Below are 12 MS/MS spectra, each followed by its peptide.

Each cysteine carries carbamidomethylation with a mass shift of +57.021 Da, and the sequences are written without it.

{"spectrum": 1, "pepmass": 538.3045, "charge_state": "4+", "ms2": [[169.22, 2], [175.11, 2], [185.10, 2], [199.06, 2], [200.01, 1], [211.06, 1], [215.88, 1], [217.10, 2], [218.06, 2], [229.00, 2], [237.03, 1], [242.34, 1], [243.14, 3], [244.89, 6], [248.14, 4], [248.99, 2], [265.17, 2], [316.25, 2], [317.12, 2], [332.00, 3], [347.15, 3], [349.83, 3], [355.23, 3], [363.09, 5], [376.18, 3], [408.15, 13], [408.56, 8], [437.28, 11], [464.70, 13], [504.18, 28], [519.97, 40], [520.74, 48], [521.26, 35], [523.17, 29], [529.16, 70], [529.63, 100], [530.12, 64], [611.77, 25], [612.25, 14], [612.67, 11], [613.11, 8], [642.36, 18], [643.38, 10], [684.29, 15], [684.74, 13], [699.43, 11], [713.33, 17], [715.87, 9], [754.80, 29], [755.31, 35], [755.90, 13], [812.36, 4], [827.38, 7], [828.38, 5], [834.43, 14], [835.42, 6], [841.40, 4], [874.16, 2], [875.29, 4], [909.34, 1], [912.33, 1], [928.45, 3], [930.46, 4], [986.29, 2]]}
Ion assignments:
  529.16 y5
  265.17 y5 2+
  642.36 y6 +L
  713.33 y7 +A
  841.40 y8 +Q
  928.45 y9 +S
  464.70 y9 2+
  376.18 b7 2+
  611.77 b11 2+
  408.15 b11 3+
  437.28 b12 3+ +S
  755.31 b14 2+ +QA
  521.26 b5-H2O
  643.38 y6 isotope
Rank 1: GKKPQPDWSVVSQALPTLAK, probability 0.90
Precursor error: -0.3 ppm
Source protein: Importin subunit alpha (SRP1, Q02821)
Neutral mass: 2149.189 Da

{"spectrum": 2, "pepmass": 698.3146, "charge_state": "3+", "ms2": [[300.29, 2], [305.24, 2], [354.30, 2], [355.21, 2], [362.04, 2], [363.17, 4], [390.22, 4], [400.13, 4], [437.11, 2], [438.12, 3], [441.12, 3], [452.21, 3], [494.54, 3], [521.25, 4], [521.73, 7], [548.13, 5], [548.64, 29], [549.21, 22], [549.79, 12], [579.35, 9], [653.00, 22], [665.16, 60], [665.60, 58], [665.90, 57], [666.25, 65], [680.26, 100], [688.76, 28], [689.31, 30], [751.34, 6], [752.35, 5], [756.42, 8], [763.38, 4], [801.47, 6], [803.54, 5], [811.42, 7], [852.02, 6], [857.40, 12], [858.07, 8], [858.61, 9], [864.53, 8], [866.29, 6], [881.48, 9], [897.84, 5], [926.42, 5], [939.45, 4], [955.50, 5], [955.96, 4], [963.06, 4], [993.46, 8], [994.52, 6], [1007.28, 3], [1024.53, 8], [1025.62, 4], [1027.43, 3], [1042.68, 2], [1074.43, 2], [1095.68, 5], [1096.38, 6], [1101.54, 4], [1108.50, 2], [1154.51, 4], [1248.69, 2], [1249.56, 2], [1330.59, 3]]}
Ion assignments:
  363.17 y3 +TDK
  763.38 y7
  993.46 y9 +DD
  1108.50 y10 +D
  926.42 y17 2+
  756.42 b7
  1330.59 b12
  666.25 b12 2+
  994.52 y9 isotope
Rank 1: QLSLWGADNDDDVSDVTDK, probability 0.90
Precursor error: -0.6 ppm
Source protein: Sphingolipid long chain base-responsive protein LSP1 (LSP1, Q12230)
Neutral mass: 2091.922 Da

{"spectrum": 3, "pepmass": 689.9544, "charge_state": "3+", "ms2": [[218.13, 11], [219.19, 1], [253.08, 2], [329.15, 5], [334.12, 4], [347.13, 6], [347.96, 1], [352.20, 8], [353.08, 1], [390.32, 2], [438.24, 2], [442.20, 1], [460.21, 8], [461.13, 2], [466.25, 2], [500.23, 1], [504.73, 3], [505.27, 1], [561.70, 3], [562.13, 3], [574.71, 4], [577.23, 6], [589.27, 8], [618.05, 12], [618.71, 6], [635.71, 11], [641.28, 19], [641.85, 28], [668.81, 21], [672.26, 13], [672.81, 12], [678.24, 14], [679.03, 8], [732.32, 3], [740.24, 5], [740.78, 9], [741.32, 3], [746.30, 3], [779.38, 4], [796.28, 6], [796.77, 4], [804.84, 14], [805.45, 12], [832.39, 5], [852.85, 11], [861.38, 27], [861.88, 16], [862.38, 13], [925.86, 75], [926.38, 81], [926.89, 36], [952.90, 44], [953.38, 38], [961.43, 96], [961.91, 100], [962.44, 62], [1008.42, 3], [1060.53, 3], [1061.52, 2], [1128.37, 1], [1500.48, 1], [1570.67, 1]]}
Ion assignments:
  618.05 y10 2+
  740.78 y12 2+ +ED
  804.84 y13 2+ +E
  460.21 b4
  589.27 b5 +E
  732.32 b12 2+
  796.77 b13 2+ +E
  961.43 b16 2+ +NSK
  641.28 b16 3+ or y16-H2O 3+
  461.13 b4 isotope
Rank 1: KDESEEDEEEDQENSKK, probability 0.90
Precursor error: +0.7 ppm
Source protein: ATP-dependent DNA helicase SRS2 (SRS2, P12954)
Neutral mass: 2066.841 Da

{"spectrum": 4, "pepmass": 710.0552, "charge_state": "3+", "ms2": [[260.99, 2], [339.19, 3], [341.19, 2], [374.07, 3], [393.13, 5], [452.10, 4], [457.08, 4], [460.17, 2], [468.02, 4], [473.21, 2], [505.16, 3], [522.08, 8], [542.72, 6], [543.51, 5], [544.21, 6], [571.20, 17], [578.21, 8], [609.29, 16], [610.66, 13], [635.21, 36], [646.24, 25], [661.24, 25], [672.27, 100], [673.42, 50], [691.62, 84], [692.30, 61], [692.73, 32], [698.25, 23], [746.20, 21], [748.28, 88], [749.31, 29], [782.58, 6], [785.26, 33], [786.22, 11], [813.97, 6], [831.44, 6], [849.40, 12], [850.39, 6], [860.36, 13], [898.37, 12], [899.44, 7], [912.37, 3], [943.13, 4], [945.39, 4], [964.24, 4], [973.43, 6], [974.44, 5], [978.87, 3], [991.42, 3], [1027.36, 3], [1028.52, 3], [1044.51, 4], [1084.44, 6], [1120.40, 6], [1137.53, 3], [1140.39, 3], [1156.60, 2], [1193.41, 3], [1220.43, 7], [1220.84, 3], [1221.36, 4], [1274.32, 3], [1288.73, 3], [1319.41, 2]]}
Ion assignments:
  746.20 y7
  860.36 y8 +N
  973.43 y9 +L
  1044.51 y10 +A
  943.13 y18 2+
  1084.44 b10
  635.21 b12 2+ +AL
  691.62 b13 2+ +N
  339.19 b3-H2O
Rank 1: ENLESILTALALNPTNSVTK, probability 0.90
Precursor error: +0.7 ppm
Source protein: Protein MUM2 (MUM2, P38236)
Neutral mass: 2127.144 Da

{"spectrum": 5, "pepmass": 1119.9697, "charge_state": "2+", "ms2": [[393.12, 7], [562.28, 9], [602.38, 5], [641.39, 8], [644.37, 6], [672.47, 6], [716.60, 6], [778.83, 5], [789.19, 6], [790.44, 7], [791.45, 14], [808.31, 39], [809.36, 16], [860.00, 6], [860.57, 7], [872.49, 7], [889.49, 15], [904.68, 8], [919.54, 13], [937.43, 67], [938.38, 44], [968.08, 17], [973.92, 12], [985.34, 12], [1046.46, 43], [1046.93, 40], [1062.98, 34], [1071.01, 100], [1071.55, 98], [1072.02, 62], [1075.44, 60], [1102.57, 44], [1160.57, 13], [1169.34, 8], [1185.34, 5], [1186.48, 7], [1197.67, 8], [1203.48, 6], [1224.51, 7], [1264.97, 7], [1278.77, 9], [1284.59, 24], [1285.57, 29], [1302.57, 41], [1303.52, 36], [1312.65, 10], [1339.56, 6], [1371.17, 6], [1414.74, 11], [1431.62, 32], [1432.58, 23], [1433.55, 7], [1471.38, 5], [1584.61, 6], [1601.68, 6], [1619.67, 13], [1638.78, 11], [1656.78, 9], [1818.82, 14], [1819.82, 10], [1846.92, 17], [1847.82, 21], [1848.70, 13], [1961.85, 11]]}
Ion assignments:
  393.12 y3 +NME
  808.31 y7
  937.43 y8 +E
  1224.51 y11 +STV
  1818.82 y16
  1102.57 b10
  1203.48 b11 +T
  1302.57 b12 +V
  1431.62 b13 +E
  1619.67 b15 +ST
  1846.92 b17 +NI
  602.38 y5-H2O
  790.44 y7-H2O
  791.45 y7-NH3
  1186.48 b11-NH3
  1284.59 b12-H2O
  1285.57 b12-NH3
  1414.74 b13-NH3
  1601.68 b15-H2O
  809.36 y7 isotope
  938.38 y8 isotope
  1303.52 b12 isotope
  1432.58 b13 isotope
  1819.82 y16 isotope
  1847.82 b17 isotope
Rank 1: VSAYYDNDSSTVESTNINME, probability 0.90
Precursor error: -1.0 ppm
Source protein: Ribosome assembly factor MRT4 (MRT4, P33201)
Neutral mass: 2237.925 Da

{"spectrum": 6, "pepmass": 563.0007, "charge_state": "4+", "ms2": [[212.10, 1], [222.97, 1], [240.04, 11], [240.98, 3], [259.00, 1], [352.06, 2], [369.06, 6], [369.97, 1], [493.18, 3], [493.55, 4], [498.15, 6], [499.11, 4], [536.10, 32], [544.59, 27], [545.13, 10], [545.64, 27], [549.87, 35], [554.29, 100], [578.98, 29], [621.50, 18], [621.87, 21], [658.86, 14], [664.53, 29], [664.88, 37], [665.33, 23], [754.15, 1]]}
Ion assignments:
  493.55 y12 3+
  536.10 y13 3+ +Q
  621.87 y15 3+ +EQ
  664.88 y16 3+ +E
  240.04 b2-H2O
  369.06 b3-H2O
  498.15 b4-H2O
  578.98 y14 3+ or b9 2+
  369.97 b3-H2O isotope
Rank 1: EQEEQQQQEGHNNKEEHK, probability 0.90
Precursor error: -0.2 ppm
Source protein: RNA polymerase II degradation factor 1 (DEF1, P35732)
Neutral mass: 2247.974 Da

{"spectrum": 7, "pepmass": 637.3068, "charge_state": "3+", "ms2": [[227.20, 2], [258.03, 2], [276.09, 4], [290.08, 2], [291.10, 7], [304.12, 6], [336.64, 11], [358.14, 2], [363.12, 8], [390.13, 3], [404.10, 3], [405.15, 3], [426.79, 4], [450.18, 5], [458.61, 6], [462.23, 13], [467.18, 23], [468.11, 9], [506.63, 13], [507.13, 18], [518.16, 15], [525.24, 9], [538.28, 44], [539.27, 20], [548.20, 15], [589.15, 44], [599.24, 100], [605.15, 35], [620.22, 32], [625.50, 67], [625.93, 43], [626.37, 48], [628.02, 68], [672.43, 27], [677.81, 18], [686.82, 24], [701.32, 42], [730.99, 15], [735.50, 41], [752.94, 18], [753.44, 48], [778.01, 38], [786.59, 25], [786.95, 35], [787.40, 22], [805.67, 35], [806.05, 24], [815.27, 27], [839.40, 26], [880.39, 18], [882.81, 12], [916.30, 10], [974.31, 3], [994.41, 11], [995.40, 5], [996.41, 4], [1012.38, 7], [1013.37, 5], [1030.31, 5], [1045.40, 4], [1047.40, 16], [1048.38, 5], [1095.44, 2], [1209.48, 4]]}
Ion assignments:
  304.12 y2 +ER
  467.18 y3 +Y
  538.28 y4 +A
  701.32 y5 +Y
  815.27 y6 +N
  916.30 y7 +T
  458.61 y7 2+
  1030.31 y8 +N
  753.44 y13 2+
  258.03 b2 +KE
  405.15 b3 +F
  518.16 b4 +I
  880.39 b8
  994.41 b9 +N
  1095.44 b10 +T
  548.20 b10 2+
  1209.48 b11 +N
  605.15 b11 2+
  686.82 b12 2+ +Y
  450.18 y3-NH3
  1012.38 y8-H2O
  677.81 b12-H2O 2+
  589.15 y9 2+ or b5
  468.11 y3 isotope
  539.27 y4 isotope
  995.40 b9 isotope
  1013.37 y8-H2O isotope
Rank 1: KEFIASGFNTNYAYER, probability 0.99
Precursor error: -1.1 ppm
Source protein: RNA polymerase II transcription factor B subunit 3 (TFB3, Q03290)
Neutral mass: 1908.899 Da

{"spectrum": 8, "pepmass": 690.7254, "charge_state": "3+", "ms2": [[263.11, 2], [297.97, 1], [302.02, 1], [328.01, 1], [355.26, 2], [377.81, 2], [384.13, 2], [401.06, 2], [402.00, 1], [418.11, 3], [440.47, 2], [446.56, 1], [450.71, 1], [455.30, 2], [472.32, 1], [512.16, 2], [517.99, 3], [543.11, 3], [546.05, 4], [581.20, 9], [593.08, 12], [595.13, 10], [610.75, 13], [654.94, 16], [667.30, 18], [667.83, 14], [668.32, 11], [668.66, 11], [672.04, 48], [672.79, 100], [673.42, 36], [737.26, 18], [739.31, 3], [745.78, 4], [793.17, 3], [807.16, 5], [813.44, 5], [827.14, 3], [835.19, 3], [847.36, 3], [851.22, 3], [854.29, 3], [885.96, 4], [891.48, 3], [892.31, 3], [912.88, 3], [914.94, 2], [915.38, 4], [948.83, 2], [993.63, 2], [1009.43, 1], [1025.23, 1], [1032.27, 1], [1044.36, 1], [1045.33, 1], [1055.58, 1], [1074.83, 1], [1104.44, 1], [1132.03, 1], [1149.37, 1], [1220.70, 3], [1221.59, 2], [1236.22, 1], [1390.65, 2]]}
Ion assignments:
  418.11 y3 +ENR
  581.20 y4 +Y
  737.26 y6 +GV
  355.26 b3 +LQL
  1220.70 b10
  610.75 b10 2+
  667.30 b11 2+ +L
  827.14 b14 2+ +GVY
  891.48 b15 2+ +E
  1221.59 b10 isotope
Rank 1: LQLLYYLSLLLGVYENR, probability 0.90
Precursor error: -0.8 ppm
Source protein: DNA-directed RNA polymerase I subunit RPA49 (RPA49, Q01080)
Neutral mass: 2069.154 Da

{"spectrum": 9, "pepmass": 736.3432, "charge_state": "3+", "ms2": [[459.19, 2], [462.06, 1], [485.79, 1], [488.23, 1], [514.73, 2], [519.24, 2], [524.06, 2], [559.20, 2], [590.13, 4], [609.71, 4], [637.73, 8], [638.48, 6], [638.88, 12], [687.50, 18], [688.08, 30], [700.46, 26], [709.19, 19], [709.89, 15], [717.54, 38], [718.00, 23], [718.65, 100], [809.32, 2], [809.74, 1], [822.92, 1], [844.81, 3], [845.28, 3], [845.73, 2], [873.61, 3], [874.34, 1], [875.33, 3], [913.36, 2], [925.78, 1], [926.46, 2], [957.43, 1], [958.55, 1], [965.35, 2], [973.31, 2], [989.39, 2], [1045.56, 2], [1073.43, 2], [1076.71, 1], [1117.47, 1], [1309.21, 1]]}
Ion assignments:
  519.24 y6
  590.13 y7 +A
  875.33 y10 +GNN
  1117.47 b12
  609.71 b13 2+ +T
  844.81 b18 2+
  873.61 b19 2+ +G
Rank 1: VPTDTSTTATAATNGNNAGGGSNK, probability 0.90
Precursor error: -0.9 ppm
Source protein: Mediator of RNA polymerase II transcription subunit 6 (MED6, P38782)
Neutral mass: 2206.008 Da

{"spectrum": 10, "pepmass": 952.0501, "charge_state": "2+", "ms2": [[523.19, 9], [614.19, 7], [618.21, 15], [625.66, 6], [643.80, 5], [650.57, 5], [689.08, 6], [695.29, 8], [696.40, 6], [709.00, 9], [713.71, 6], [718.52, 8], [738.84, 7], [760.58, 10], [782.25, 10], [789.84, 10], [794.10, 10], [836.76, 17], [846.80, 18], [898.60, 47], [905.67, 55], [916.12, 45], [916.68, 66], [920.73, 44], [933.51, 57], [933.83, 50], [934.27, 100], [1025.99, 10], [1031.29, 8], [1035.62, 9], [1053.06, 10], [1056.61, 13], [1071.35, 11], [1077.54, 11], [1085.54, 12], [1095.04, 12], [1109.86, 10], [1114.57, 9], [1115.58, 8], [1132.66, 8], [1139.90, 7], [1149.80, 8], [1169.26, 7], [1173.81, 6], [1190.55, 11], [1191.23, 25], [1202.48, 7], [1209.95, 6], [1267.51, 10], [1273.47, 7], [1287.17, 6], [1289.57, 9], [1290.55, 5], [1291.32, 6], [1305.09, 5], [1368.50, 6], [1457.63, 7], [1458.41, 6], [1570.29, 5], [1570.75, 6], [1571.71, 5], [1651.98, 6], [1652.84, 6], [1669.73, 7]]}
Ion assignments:
  618.21 y6
  1077.54 y10
  1190.55 y11 +I
  1289.57 y12 +V
  614.19 b6
  1457.63 b14
  1570.75 b15 +L
  1669.73 b16 +V
  695.29 b7-H2O
  1035.62 b10-H2O
  1267.51 b12-H2O
  1651.98 b16-H2O
  1290.55 y12 isotope
  1571.71 b15 isotope
Rank 1: SVVISQVILNTMTALVSK, probability 0.90
Precursor error: -0.2 ppm
Source protein: U3 small nucleolar RNA-associated protein 10 (UTP10, P42945)
Neutral mass: 1902.086 Da

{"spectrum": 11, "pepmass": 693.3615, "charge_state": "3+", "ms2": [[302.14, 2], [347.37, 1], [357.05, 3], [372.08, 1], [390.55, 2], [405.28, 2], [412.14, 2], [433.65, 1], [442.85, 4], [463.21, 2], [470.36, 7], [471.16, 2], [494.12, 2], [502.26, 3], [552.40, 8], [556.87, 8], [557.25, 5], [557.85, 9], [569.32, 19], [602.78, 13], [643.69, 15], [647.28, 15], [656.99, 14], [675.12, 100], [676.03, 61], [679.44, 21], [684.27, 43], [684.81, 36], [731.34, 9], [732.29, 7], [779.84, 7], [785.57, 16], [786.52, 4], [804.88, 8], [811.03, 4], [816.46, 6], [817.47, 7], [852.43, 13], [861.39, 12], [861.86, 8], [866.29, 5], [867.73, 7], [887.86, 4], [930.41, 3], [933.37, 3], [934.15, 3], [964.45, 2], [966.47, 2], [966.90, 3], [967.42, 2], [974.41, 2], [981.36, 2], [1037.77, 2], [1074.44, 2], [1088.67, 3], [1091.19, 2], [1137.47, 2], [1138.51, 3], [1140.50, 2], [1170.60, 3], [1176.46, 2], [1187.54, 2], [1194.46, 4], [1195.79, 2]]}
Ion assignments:
  785.57 y7
  442.85 y8 2+ +V
  1194.46 b10
  647.28 b11 2+ +V
  804.88 b14 2+ +SVE
  861.39 b15 2+ +I
  933.37 b8-NH3
  852.43 b15-H2O 2+
  731.34 y13 2+ or b13-H2O 2+
  786.52 y7 isotope
Rank 1: QLFVEEFGDEVSVEIPIK, probability 0.90
Precursor error: +0.4 ppm
Source protein: Single-stranded nucleic acid-binding protein (SBP1, P10080)
Neutral mass: 2077.063 Da

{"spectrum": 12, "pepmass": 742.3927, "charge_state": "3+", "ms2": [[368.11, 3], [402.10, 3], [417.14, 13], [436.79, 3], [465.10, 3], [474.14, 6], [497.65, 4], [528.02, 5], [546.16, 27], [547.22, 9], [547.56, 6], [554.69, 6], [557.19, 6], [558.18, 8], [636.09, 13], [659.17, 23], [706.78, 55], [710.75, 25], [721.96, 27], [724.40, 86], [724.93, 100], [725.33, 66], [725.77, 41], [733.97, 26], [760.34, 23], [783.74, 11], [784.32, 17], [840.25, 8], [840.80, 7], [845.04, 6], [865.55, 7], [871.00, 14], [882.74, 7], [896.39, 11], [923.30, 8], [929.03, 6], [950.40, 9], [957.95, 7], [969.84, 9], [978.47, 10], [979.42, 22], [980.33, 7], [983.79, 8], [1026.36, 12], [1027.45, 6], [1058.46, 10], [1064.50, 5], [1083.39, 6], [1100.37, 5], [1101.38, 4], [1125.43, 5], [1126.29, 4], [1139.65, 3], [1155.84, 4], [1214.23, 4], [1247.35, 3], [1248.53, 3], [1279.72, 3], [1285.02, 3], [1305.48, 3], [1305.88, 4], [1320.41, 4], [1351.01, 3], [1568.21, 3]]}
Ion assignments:
  417.14 y3 +ELR
  546.16 y4 +E
  659.17 y5 +L
  978.47 y8 +GYV
  1125.43 y9 +F
  1100.37 b9
  783.74 b13 2+
  840.25 b14 2+ +L
  969.84 b16 2+ +EE
  1026.36 b17 2+ +L
  760.34 y12-H2O 2+
  557.19 b5-H2O
  558.18 b5-NH3
  547.22 y4 isotope
  1101.38 b9 isotope
  1126.29 y9 isotope
Rank 1: EPGYQLLLWFGYVLEELR, probability 0.90
Precursor error: -0.3 ppm
Source protein: Endopolyphosphatase (PPN1, Q04119)
Neutral mass: 2224.156 Da

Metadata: The sample under study is from Saccharomyces cerevisiae. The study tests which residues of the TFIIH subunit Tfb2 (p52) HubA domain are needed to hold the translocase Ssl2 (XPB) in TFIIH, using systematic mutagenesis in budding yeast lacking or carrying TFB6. Proteins were cut into peptides with trypsin. Instrument | Orbitrap Eclipse. Fragment masses are of low resolution, good to about 0.5 m/z.